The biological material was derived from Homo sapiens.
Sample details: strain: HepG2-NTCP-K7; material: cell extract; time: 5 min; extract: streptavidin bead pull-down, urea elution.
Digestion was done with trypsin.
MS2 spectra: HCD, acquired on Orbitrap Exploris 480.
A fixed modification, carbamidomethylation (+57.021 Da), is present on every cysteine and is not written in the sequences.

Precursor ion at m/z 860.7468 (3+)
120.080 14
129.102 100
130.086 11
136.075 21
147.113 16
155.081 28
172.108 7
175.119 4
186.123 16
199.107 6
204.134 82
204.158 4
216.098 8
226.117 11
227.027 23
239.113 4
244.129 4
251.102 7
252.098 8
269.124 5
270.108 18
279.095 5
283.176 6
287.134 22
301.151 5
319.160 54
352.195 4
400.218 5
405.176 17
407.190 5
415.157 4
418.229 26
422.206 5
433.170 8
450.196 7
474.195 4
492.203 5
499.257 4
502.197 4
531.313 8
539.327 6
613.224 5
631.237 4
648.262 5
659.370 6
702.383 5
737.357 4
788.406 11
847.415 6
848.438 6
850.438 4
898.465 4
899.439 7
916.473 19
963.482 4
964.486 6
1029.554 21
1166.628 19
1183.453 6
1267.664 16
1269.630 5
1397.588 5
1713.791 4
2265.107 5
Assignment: (carb)-KDYSQYEENITHLQEQIVDGK
Estimated probability: 0.90
Other possibilities: none
Modifications: carbamylation on the N-terminus
Mass error: +1.8 ppm
Share of listed intensity explained: 70%
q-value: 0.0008
Protein match: Keratin, type I cytoskeletal 23 (KRT23, Q9C075)
Position in protein: 117-137
Protein's organism: Homo sapiens
Stretches of unproven order: S4-I10, T11-H12
Ion assignments:
120.080 14 ?
129.102 100 y1-H2O
130.086 11 y1-NH3
136.075 21 imm Y
147.113 16 y1
155.081 28 ?
172.108 7 b1
175.119 4 ?
186.123 16 y2-H2O
199.107 6 ?
204.134 82 y2
204.158 4 ?
216.098 8 int(SQ)
226.117 11 ?
227.027 23 ?
239.113 4 int(TH)
244.129 4 ?
251.102 7 int(YS)
252.098 8 ?
269.124 5 b2-H2O
270.108 18 b2-NH3
279.095 5 int(DY)
283.176 6 ?
287.134 22 b2
301.151 5 y3-H2O
319.160 54 y3
352.195 4 int(ITH)
400.218 5 y4-H2O
405.176 17 ?
407.190 5 ?
415.157 4 ?
418.229 26 y4
422.206 5 a3
433.170 8 b3-NH3
450.196 7 b3
474.195 4 ?
492.203 5 ?
499.257 4 ?
502.197 4 ?
531.313 8 y5
539.327 6 ?
613.224 5 ?
631.237 4 ?
648.262 5 b5-NH3
659.370 6 y6
702.383 5 ?
737.357 4 ?
788.406 11 y7
847.415 6 ?
848.438 6 ?
850.438 4 ?
898.465 4 y8-H2O
899.439 7 y8-NH3
916.473 19 y8
963.482 4 ?
964.486 6 ?
1029.554 21 y9
1166.628 19 ?
1183.453 6 b9-NH3
1267.664 16 y11
1269.630 5 ?
1397.588 5 b11-NH3
1713.791 4 ?
2265.107 5 ?